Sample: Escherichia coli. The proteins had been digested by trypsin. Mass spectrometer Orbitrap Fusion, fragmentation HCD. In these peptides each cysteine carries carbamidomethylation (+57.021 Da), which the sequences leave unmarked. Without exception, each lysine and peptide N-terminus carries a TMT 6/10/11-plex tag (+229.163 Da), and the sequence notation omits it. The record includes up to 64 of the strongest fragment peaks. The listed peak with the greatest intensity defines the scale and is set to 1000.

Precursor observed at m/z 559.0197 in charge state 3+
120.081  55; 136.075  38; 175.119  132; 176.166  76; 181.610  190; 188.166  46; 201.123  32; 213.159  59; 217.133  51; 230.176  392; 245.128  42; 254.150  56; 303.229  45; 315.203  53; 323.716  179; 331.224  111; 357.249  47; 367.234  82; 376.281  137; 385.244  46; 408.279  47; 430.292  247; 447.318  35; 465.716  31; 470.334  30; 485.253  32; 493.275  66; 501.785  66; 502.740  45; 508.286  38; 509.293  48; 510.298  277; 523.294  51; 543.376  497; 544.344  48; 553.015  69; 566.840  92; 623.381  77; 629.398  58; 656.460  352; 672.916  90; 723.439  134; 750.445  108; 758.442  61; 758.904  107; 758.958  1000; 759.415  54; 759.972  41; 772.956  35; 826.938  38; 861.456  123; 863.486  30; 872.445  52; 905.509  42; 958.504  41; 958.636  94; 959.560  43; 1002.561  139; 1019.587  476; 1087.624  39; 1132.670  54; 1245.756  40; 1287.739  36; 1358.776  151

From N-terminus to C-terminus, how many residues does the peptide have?
The peptide has 10 residues.

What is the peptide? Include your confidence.
* TVLIPFENKR (99%)

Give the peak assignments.
F immonium (120.081), y1 (175.119), internal VL (213.159), internal PF-CO (217.133), internal PF (245.128), a1 (303.229), y3-NH3²⁺ (315.203), y3²⁺ (323.716), b1 (331.224), b2 (430.292), y6-NH3²⁺ (501.785), y6²⁺ (510.298), b3 (543.376), prec-H2O³⁺ (553.015), y7²⁺ (566.840), y8²⁺ (623.381), y3-NH3 (629.398), b4 (656.460), y9²⁺ (672.916), y4-NH3 (758.442), y5-NH3 (905.509), y6-NH3 (1002.561), y6 (1019.587), y7 (1132.670), y8 (1245.756)

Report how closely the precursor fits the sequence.
theoretical_mz=559.0151; error=+8.3 ppm.

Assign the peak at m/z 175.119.
At m/z 175.119: y1, corresponding to the last residue (R), charge 1+.

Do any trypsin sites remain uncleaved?
Yes, 1; the enzyme did not cut after K9.